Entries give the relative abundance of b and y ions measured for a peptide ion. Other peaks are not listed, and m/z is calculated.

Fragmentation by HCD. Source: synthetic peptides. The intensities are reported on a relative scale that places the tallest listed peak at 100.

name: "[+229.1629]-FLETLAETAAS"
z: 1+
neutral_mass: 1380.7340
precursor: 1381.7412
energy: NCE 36
x: [377.239,490.323,619.365,720.413,833.497,904.534,1033.577,1134.624,1205.661]
height: [82,52,100,93,49,37,25,8,3]
label: ["b(1)","b(2)","b(3)","b(4)","b(5)","b(6)","b(7)","b(8)","b(9)"]

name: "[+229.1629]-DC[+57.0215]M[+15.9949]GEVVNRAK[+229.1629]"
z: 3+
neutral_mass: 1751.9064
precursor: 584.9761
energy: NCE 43
x: [302.211,345.197,359.232,376.276,408.766,447.313,458.301,505.228,522.822,551.333,603.414,652.263,704.866,709.285,717.457,816.525,838.327,915.594,937.396,1101.658]
height: [13,89,13,76,11,100,94,29,6,42,3,6,3,10,5,5,16,3,5,5]
label: ["y(3)++","b(1)","y(4)++","y(1)","y(5)++","y(2)","y(6)++","b(2)","y(7)++","y(8)++","y(3)","b(3)","y(10)++","b(4)","y(4)","y(5)","b(5)","y(6)","b(6)","y(8)"]

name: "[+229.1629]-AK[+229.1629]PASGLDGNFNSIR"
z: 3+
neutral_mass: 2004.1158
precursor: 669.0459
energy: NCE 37
x: [175.119,288.203,301.207,329.736,375.235,413.781,457.297,485.808,489.278,542.350,599.863,628.374,636.346,658.465,685.396,758.930,807.411,815.951,852.965,859.467,916.009,922.438,1092.543,1179.575,1347.665]
height: [67,7,27,53,7,27,20,40,7,20,80,27,7,13,67,20,100,13,20,13,20,27,13,13,47]
label: ["y(1)","y(2)","b(1)","b(2)++","y(3)","b(4)++","b(5)++","b(6)++","y(4)","b(7)++","b(8)++","b(9)++","y(5)","b(2)","b(10)++","b(11)++","y(7)","b(12)++","y(14)++","b(13)++","b(14)++","y(8)","y(10)","y(11)","y(13)"]